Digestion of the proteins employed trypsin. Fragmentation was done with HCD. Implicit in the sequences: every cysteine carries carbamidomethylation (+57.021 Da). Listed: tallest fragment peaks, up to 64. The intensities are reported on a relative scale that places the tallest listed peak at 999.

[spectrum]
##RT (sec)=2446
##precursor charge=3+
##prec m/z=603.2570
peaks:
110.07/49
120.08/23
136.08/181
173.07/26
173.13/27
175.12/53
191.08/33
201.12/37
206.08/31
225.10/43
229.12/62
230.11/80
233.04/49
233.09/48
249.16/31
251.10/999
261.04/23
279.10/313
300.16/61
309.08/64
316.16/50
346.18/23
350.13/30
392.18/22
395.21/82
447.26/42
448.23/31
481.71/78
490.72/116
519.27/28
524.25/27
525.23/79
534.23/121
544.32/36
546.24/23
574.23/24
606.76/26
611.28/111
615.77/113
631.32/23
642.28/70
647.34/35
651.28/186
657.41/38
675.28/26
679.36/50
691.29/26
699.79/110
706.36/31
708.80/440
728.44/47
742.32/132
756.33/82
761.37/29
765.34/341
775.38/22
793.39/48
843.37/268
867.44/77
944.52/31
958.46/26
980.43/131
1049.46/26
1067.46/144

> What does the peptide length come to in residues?
A total of 15 residues.

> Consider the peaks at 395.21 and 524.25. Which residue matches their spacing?
The spacing of 129.04 matches glutamate (E), whose residue mass is 129.04.

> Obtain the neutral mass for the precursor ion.
1806.749 Da [(m/z − 1.00728) × 3].

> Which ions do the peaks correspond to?
y1 175.12 | y3 395.21 | y4 524.25 | y5 611.28 | y6 742.32 | y7 843.37 | y8 980.43 | y8²⁺ 490.72 | y9 1067.46 | y9²⁺ 534.23 | y10²⁺ 615.77 | y11²⁺ 651.28 | y12²⁺ 708.80 | y13²⁺ 765.34 | b2 279.10 | b3 392.18 | y8-H2O²⁺ 481.71 | y9-H2O²⁺ 525.23 | y10-H2O²⁺ 606.76 | y11-H2O²⁺ 642.28 | y12-H2O²⁺ 699.79 | y13-H2O²⁺ 756.33 | a2 251.10 | internal-IN(+0.98)-CO 201.12 | internal-SH 225.10 | internal-IN(+0.98) 229.12 | internal-IN(+0.98)A 300.16 | internal-N(+0.98)AY 350.13 | immonium H 110.07 | immonium Y 136.08

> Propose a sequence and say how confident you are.
DYIN(+0.98)AYSHTMSEYGR
Confidence: 99%